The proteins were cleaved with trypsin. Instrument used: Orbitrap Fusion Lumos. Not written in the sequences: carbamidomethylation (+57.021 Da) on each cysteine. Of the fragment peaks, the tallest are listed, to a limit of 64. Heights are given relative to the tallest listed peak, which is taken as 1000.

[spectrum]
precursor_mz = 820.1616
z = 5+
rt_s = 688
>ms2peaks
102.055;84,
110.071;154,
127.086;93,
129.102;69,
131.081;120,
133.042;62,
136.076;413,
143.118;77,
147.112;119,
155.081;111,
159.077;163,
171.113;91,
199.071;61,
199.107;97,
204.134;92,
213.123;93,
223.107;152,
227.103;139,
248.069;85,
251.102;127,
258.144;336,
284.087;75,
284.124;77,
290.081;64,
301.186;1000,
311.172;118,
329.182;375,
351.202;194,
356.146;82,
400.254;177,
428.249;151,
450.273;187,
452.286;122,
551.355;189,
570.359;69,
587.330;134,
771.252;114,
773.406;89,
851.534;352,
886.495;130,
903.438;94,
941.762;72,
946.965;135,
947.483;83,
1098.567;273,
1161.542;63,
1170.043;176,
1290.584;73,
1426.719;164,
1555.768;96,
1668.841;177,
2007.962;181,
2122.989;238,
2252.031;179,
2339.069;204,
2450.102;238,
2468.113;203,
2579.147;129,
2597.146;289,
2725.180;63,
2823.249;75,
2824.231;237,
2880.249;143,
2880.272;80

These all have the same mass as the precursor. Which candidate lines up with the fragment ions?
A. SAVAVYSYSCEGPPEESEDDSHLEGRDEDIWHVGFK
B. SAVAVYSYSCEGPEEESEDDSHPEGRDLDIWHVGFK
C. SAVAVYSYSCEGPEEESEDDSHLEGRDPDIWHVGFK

C; SAVAVYSYSCEGPEEESEDDSHLEGRDPDIWHVGFK.

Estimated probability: 99%
Marked peaks: 136.076 imm(Y), 329.182 b4, 258.144 b3, 2597.146 y22, 1098.567 y9, 2122.989 y18, 2450.102 y21-H2O, 2824.231 y24 M+1, 2339.069 y20, 2468.113 y21, 351.202 y3, 450.273 y4, 2007.962 y17, 2252.031 y19, 1668.841 y14, 1170.043 y20 2+, 1426.719 y12, 159.077 b2, 110.071 imm(H), 223.107 int YS-CO, 428.249 b5, 227.103 int PE, 946.965 y16 2+, 587.330 y5, 886.495 y7, 2579.147 y22-H2O, 251.102 int YS, 131.081 a2, 147.112 y1, 311.172 b4-H2O, 155.081 int GP, 199.107 int PE-CO, 1555.768 y13, 127.086 int GP-CO, 171.113 int AV, 773.406 y6, 248.069 int SC, 102.055 imm(E), 356.146 int PEE, 2880.272 y25, 284.124 int EGP, 143.118 int AV-CO, 2823.249 y24, 941.762 y24 3+, 129.102 y1-H2O, 290.081 int CE, 133.042 imm(C(cam))
Another precursor seems to contribute: EGDEDNQPLAGLVPGK (2+), giving 204.134 y2, 301.186 y3, 400.254 y4, 570.359 y6, 851.534 y9